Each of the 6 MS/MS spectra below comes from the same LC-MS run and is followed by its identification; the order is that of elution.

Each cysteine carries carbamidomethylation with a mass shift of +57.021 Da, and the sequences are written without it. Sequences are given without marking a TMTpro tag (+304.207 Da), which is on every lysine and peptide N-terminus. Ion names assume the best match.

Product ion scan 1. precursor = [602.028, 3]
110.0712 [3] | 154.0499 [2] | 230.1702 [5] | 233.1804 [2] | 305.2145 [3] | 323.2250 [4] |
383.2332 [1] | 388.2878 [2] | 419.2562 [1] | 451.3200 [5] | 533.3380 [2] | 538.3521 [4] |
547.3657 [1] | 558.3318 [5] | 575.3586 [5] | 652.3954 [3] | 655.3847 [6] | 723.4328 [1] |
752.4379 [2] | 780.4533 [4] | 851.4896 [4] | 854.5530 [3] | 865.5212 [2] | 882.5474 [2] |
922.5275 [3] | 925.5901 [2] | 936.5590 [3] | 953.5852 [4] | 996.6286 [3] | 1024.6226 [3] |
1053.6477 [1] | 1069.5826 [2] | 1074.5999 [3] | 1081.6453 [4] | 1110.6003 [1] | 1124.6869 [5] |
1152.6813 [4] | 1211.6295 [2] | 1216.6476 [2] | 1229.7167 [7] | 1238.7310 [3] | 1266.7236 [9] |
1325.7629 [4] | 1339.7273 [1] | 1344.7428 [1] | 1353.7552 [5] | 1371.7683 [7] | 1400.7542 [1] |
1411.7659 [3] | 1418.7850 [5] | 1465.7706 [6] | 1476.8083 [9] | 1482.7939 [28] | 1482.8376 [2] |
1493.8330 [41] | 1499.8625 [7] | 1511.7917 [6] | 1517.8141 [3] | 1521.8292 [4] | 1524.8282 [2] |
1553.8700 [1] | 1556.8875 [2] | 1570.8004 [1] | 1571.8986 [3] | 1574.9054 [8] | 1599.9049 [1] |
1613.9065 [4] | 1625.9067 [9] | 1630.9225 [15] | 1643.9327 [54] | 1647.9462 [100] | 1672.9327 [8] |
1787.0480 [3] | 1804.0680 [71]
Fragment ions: cleaved tag (305.2145); b1 (419.2562); y1 (451.3200); y2 (538.3521); a2 (547.3657); b2-NH3 (558.3318); b2 (575.3586); y3 (652.3954); b3-NH3 (655.3847); y4 (723.4328); b4-NH3 (752.4379); y5 (780.4533); y6 (851.4896); a5 (854.5530); b5-NH3 (865.5212); b5 (882.5474); y7 (922.5275); a6 (925.5901); b6-NH3 (936.5590); b6 (953.5852); a7 (996.6286); b7 (1024.6226); a8 (1053.6477); b8 (1081.6453); a9 (1124.6869); b9 (1152.6813); y10 (1229.7167); a10 (1238.7310); b10 (1266.7236); a11 (1325.7629); b11 (1353.7552); prec (1804.0680)
Hits: {"NRPPLAAGANSK": 0.99}
Calculated mass: 1803.0612 Da
Share of listed intensity explained: 33%
Backbone bonds with an ion: 9 of 11

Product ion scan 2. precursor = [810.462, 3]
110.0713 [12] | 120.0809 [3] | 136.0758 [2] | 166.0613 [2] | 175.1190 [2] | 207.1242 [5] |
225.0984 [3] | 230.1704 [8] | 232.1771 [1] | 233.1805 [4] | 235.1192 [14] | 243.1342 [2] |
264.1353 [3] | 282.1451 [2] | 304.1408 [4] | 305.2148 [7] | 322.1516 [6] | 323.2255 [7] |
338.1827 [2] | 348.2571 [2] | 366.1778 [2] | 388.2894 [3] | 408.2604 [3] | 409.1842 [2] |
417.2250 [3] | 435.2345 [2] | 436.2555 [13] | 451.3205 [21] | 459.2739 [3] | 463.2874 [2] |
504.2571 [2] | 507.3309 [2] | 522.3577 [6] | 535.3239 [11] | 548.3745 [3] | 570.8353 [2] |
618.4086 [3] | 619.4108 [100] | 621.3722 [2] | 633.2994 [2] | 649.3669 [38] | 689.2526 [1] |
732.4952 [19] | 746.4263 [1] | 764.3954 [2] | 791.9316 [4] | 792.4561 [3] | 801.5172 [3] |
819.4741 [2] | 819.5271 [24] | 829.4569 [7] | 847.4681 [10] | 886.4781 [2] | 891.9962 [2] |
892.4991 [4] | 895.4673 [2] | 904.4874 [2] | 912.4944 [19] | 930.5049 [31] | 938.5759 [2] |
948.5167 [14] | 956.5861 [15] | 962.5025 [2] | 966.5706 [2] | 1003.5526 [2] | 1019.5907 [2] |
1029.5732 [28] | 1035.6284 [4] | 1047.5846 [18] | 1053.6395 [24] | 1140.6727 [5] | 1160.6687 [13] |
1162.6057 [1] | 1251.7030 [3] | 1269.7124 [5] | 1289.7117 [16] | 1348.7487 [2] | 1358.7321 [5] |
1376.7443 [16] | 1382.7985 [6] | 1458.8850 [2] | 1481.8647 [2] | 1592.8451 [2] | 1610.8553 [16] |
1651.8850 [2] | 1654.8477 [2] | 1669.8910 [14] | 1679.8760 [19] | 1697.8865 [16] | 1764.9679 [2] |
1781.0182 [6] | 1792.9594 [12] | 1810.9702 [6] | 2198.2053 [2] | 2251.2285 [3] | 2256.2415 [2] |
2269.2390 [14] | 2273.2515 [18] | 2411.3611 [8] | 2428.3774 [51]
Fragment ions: immonium H (110.0713); internal-PH-CO (207.1242); internal-HS (225.0984); internal-PH (235.1192); internal-LE (243.1342); internal-SPH-H2O (304.1408); cleaved tag (305.2148); internal-SPH (322.1516); internal-HSL (338.1827); a1 (408.2604); internal-SPHS (409.1842); internal-PHSL (435.2345); b1 (436.2555); y1 (451.3205); a2 (507.3309); y2 (522.3577); b2 (535.3239); y8^2 (570.8353); y3 (619.4108); a3 (621.3722); b3 (649.3669); y4 (732.4952); b4 (746.4263); y5-H2O (801.5172); a5 (819.4741); y5 (819.5271); b5-H2O (829.4569); b5 (847.4681); b6-H2O (930.5049); y6-H2O (938.5759); b6 (948.5167); y6 (956.5861); a7 (1019.5907); b7-H2O (1029.5732); y7-H2O (1035.6284); b7 (1047.5846); y7 (1053.6395); y8 (1140.6727); b8 (1160.6687); y9-H2O (1251.7030); y9 (1269.7124); b9 (1289.7117); a10 (1348.7487); b10-H2O (1358.7321); b10 (1376.7443); y10 (1382.7985); y11 (1481.8647); b12-H2O (1592.8451); b12 (1610.8553); a13 (1669.8910); b13-H2O (1679.8760); b13 (1697.8865); y14 (1781.0182); b14-H2O (1792.9594); b14 (1810.9702)
Hits: {"MVNPTTVLESPHSLPAK": 0.99}
Calculated mass: 2428.3645 Da
Share of listed intensity explained: 74%
Backbone bonds with an ion: 16 of 16

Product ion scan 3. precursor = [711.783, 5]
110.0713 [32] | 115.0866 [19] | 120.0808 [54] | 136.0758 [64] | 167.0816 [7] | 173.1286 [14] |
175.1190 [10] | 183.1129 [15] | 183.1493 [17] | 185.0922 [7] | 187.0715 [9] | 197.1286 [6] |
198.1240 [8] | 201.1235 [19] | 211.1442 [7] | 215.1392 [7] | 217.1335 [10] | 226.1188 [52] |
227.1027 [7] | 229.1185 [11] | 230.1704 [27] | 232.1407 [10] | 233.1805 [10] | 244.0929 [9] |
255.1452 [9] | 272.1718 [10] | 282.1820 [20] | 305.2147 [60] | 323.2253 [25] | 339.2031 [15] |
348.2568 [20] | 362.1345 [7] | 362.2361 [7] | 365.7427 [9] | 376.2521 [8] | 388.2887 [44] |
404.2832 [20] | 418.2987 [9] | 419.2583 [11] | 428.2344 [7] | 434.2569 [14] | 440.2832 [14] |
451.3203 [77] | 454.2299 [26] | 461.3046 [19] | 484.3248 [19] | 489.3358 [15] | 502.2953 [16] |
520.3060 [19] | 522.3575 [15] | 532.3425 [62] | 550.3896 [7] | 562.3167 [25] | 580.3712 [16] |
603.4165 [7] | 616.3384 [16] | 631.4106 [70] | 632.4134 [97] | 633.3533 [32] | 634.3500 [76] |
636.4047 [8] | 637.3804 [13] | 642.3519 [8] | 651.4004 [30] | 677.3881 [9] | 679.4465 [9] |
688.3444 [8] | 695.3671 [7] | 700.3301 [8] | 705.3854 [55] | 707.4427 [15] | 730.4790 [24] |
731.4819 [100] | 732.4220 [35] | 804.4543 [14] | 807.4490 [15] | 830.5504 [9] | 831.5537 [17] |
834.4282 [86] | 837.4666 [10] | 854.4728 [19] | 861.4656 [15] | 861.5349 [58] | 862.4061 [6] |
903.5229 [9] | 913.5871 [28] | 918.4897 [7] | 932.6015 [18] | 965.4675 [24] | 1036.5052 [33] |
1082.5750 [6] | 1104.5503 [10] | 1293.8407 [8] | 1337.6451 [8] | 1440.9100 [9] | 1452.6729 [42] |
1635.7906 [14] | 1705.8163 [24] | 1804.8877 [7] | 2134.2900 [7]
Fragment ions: immonium F (120.0808); immonium Y (136.0758); internal-PIA (282.1820); cleaved tag (305.2147); internal-PQI (339.2031); b1 (362.2361); b2 (419.2583); y1 (451.3203); internal-PQID (454.2299); b3-H2O (502.2953); b3 (520.3060); b4-H2O (616.3384); b4 (634.3500); y3 (651.4004); a5 (677.3881); internal-VFK (679.4465); b5 (705.3854); b6 (834.4282); y5 (861.5349); b7 (965.4675); b8 (1036.5052); y6 (1293.8407); y7 (1440.9100)
Hits: {"GGTNAEMAPQIDYTMMVFKPIAEK": 0.99}
Calculated mass: 3553.8805 Da
Share of listed intensity explained: 36%
Backbone bonds with an ion: 13 of 23

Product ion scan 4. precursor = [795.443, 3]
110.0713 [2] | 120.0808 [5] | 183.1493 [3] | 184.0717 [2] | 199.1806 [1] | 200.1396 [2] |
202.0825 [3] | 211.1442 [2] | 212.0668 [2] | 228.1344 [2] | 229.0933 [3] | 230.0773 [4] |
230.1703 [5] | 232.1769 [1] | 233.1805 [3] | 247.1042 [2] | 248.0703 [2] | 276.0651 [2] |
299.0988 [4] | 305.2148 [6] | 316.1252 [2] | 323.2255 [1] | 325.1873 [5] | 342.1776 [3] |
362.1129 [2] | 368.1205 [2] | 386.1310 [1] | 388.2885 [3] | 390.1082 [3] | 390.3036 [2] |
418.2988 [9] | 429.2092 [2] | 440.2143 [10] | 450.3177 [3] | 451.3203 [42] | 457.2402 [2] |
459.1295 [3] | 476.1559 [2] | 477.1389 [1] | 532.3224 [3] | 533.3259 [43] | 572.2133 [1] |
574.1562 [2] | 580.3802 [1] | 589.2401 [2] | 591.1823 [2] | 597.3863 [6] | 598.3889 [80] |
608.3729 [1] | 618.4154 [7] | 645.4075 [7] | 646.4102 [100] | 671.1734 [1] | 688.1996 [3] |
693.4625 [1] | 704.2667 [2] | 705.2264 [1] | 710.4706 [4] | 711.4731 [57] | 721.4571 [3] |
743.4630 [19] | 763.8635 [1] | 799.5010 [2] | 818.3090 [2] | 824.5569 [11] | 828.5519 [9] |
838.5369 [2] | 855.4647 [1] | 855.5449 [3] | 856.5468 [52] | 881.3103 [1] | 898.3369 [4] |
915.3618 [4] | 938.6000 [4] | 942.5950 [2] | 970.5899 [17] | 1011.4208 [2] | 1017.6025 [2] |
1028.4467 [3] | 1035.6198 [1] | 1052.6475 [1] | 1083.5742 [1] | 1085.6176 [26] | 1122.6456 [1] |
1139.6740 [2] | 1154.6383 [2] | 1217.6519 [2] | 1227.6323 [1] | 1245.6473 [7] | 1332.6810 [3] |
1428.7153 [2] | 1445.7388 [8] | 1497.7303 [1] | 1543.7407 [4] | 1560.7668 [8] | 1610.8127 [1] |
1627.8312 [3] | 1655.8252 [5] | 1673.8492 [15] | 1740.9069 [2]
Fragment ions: immonium F (120.0808); internal-LP-CO (183.1493); internal-SN-H2O (184.0717); internal-IN-CO (200.1396); internal-SN (202.0825); internal-LP (211.1442); internal-IN (228.1344); internal-NN (229.0933); internal-ND (230.0773); internal-CS (248.0703); internal-DC (276.0651); cleaved tag (305.2148); internal-SNN (316.1252); internal-PIN (325.1873); internal-NNL (342.1776); internal-CSN (362.1129); internal-NDC (390.1082); a1 (390.3036); b1 (418.2988); internal-SNNL (429.2092); internal-PIND (440.2143); y1 (451.3203); internal-CSNN (476.1559); internal-NDCS (477.1389); b2 (533.3259); y2-H2O (580.3802); y2 (598.3889); a3 (618.4154); b3 (646.4102); y3-H2O (693.4625); y3 (711.4731); b4 (743.4630); y4 (824.5569); a5 (828.5519); b5-H2O (838.5369); b5 (856.5468); y5 (938.6000); a6 (942.5950); b6 (970.5899); y6-NH3 (1035.6198); y6 (1052.6475); b7 (1085.6176); y7-NH3 (1122.6456); y7 (1139.6740); a8 (1217.6519); b8-H2O (1227.6323); b8 (1245.6473); b9 (1332.6810); b10-H2O (1428.7153); b11-NH3 (1543.7407); b11 (1560.7668); b12-H2O (1655.8252); b12 (1673.8492)
Hits: {"LDLPINDCSNNLLFK": 0.99}
Calculated mass: 2383.3067 Da
Share of listed intensity explained: 84%
Backbone bonds with an ion: 14 of 14

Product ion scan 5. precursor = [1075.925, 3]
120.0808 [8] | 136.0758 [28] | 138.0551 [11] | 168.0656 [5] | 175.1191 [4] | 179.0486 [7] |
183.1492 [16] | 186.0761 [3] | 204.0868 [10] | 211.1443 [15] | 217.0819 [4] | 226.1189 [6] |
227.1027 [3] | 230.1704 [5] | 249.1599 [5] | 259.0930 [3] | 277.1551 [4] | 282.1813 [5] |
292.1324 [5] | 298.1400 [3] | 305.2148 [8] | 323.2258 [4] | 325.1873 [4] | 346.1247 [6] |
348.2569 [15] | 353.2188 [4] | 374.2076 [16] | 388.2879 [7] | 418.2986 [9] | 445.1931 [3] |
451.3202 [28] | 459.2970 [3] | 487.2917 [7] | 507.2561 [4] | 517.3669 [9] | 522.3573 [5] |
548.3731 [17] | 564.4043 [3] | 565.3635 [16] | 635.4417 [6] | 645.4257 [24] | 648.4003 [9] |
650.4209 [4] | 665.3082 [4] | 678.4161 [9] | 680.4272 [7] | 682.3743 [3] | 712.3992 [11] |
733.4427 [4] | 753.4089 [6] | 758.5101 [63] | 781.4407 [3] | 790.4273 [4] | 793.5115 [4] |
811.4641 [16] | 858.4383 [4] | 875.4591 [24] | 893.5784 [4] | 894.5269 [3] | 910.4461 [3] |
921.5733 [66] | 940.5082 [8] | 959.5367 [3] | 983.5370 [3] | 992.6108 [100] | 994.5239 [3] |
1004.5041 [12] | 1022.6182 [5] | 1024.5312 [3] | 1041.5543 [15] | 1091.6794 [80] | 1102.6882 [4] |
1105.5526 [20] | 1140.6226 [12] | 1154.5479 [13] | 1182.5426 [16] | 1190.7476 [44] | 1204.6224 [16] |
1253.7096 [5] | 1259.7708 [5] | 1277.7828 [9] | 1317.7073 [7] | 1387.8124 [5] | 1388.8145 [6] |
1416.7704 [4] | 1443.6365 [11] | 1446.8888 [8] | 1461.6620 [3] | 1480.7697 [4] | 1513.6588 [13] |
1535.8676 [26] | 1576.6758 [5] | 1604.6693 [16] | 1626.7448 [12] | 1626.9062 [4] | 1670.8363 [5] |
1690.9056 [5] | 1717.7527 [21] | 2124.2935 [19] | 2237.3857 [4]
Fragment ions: immonium Y (136.0758); internal-PI-CO (183.1492); internal-PI (211.1443); internal-SE (217.0819); internal-EP (227.1027); internal-LY-CO (249.1599); internal-EE (259.0930); internal-LY (277.1551); cleaved tag (305.2148); internal-SEE (346.1247); internal-PIY (374.2076); b1 (418.2986); internal-VSEE (445.1931); y1 (451.3202); internal-PIYI (487.2917); b2 (517.3669); y2 (565.3635); b3 (645.4257); y3-CH4SO (648.4003); y3 (712.3992); b4 (758.5101); y4-CH4SO (811.4641); y4-NH3 (858.4383); y4 (875.4591); a5 (893.5784); b5 (921.5733); y5-CH4SO (940.5082); b6 (992.6108); y5 (1004.5041); y6-CH4SO (1041.5543); b7 (1091.6794); y6 (1105.5526); y7-CH4SO (1140.6226); b8 (1190.7476); y7 (1204.6224); y8-CH4SO (1253.7096); b9-H2O (1259.7708); b9 (1277.7828); y8 (1317.7073); b10-H2O (1388.8145); y9-CH4SO (1416.7704); y9 (1480.7697); b11 (1535.8676); y11-CH4SO (1626.9062); y11 (1690.9056)
Hits: {"LVQLYAVVSEEPIYIVTEYM[Oxidation]NK": 0.99}
Calculated mass: 3224.7540 Da
Share of listed intensity explained: 68%
Backbone bonds with an ion: 19 of 21

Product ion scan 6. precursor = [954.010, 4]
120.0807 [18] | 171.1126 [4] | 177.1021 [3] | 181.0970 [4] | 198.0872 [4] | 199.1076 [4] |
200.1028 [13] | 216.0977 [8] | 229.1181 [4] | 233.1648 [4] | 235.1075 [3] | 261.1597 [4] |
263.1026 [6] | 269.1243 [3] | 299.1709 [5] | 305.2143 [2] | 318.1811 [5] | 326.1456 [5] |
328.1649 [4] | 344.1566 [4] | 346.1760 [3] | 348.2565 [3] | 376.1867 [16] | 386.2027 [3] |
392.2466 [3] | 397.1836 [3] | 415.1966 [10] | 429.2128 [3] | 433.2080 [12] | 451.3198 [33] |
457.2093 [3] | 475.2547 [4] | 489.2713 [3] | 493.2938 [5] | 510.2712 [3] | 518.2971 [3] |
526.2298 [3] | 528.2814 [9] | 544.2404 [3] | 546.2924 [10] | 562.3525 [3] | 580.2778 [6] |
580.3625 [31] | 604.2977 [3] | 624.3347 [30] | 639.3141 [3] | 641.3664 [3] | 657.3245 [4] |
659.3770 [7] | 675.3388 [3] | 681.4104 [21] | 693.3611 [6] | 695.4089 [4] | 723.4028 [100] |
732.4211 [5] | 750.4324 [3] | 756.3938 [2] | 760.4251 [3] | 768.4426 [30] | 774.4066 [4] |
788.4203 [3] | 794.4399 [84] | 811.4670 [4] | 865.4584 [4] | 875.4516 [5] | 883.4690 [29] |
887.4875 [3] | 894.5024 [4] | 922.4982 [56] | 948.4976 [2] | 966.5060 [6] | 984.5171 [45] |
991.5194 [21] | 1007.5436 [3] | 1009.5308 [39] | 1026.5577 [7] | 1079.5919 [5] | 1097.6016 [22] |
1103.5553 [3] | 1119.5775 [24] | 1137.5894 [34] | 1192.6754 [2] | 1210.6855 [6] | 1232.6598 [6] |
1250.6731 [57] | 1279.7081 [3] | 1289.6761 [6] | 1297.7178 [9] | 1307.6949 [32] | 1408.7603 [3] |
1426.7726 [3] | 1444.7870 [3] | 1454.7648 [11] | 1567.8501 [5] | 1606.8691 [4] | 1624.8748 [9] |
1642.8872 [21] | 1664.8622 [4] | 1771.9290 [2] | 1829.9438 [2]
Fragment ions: immonium F (120.0807); internal-VA (171.1126); internal-PT-H2O (181.0970); internal-QS-H2O (198.0872); internal-PT (199.1076); internal-AQ (200.1028); internal-QS (216.0977); internal-ID (229.1181); internal-FI-CO (233.1648); internal-FS (235.1075); internal-FI (261.1597); internal-DF (263.1026); internal-VAQ (299.1709); cleaved tag (305.2143); internal-IGF (318.1811); internal-QSQ-H2O (326.1456); internal-PTF-H2O (328.1649); internal-QSQ (344.1566); internal-PTF (346.1760); internal-FID (376.1867); internal-VAQS (386.2027); b1 (392.2466); internal-AQSQ (415.1966); internal-GFID (433.2080); y1 (451.3198); internal-DFIV (475.2547); internal-IDFI (489.2713); b2 (493.2938); internal-PTFSL (546.2924); y2-H2O (562.3525); y2 (580.3625); b3 (624.3347); internal-PTFSLL (659.3770); y3 (681.4104); a4 (695.4089); b4 (723.4028); y4-H2O (750.4324); y4 (768.4426); b5 (794.4399); y5-H2O (865.4584); y5 (883.4690); a6 (894.5024); b6 (922.4982); y6-H2O (966.5060); y6 (984.5171); b7-H2O (991.5194); b7 (1009.5308); y7-H2O (1079.5919); y7 (1097.6016); b8-H2O (1119.5775); b8 (1137.5894); y8-H2O (1192.6754); y8 (1210.6855); b9-H2O (1232.6598); b9 (1250.6731); y9-H2O (1279.7081); b10-H2O (1289.6761); y9 (1297.7178); b10 (1307.6949); y10-H2O (1426.7726); y10 (1444.7870); b11 (1454.7648); b12 (1567.8501); y12-H2O (1624.8748); y12 (1642.8872); b13-H2O (1664.8622); y13 (1771.9290); b14 (1829.9438)
Hits: {"STMVAQSQIGFIDFIVEPTFSLLTDSTEK": 0.99}
Calculated mass: 3812.0091 Da
Share of listed intensity explained: 90%
Backbone bonds with an ion: 25 of 28

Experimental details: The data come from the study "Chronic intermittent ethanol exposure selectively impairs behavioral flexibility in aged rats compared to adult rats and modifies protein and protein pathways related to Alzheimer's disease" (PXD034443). Taxonomy: Rattus norvegicus. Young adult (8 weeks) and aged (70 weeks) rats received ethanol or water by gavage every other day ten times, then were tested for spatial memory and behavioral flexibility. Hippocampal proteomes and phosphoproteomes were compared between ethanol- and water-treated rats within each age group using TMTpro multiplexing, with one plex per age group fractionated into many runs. Sample details: material: hippocampus; time: young adult (8 weeks old at start); tmt mix: ethanol gavage and water gavage rats; fraction: 10. Protein digestion was performed with trypsin. Spectra were acquired on Q Exactive HF.